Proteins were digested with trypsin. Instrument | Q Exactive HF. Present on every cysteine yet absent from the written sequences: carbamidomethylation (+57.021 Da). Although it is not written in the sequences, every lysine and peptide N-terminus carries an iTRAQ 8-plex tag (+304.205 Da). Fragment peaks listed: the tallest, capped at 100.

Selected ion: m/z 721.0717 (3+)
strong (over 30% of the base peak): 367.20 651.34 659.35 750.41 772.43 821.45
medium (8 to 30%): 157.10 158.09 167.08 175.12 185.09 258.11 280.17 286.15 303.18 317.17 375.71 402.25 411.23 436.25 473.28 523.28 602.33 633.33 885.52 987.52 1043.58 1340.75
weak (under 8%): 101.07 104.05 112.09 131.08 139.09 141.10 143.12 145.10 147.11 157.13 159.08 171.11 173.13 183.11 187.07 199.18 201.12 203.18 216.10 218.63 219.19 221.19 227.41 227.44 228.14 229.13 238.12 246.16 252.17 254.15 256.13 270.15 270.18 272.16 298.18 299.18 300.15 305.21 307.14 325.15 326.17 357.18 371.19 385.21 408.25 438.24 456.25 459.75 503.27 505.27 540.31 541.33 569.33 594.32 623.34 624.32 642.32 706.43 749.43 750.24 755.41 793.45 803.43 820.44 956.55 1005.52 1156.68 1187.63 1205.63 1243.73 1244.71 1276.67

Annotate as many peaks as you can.
175.12 [y1], 246.16 [y2], 303.18 [y3], 402.25 [y4], 473.28 [y5], 602.33 [y6], 659.35 [y7], 772.43 [y8], 885.52 [y9], 956.55 [y10], 1043.58 [y11], 1156.68 [y12], 1340.75 [y14], 436.25 [b1], 523.28 [b2], 651.34 [b3], 750.41 [b4], 821.45 [b5], 1005.52 [b7], 1205.63 [b9], 1276.67 [b10], 158.09 [y1-NH3], 229.13 [y2-NH3], 286.15 [y3-NH3], 385.21 [y4-NH3], 456.25 [y5-NH3], 642.32 [y7-NH3], 755.41 [y8-NH3], 505.27 [b2-H2O], 633.33 [b3-H2O], 803.43 [b5-H2O], 987.52 [b7-H2O], 1187.63 [b9-H2O], 408.25 [a1], 623.34 [a3], 793.45 [a5], 131.08 [SA-CO internal], 143.12 [VA-CO internal], 157.10 [VG internal], 159.08 [SA internal], 167.08 [PS-H2O internal], 171.11 [VA internal], 173.13 [SL-CO internal], 183.11 [SL-H2O internal], 185.09 [PS internal], 187.07 [GE internal], 201.12 [SL internal], 216.10 [SQ internal], 228.14 [QV internal], 238.12 [APS-H2O internal], 254.15 [LSA-H2O internal], 256.13 [APS internal], 258.11 [GEA internal], 272.16 [LSA internal], 280.17 [PSL-H2O internal], 298.18 [PSL internal], 300.15 [IGE internal], 357.18 [GEAV internal], 371.19 [IGEA internal], 569.33 [PSLSAL internal], 101.07 [Imm-Q], 104.05 [Imm-M], 112.09 [Imm-R-NH3]

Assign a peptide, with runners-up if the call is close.
1. MSQVAPSLSALIGEAVGAR (confident, 99%)

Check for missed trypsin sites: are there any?
No.

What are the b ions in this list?
b1, b2, b3, b4, b5, b7, b9 and b10.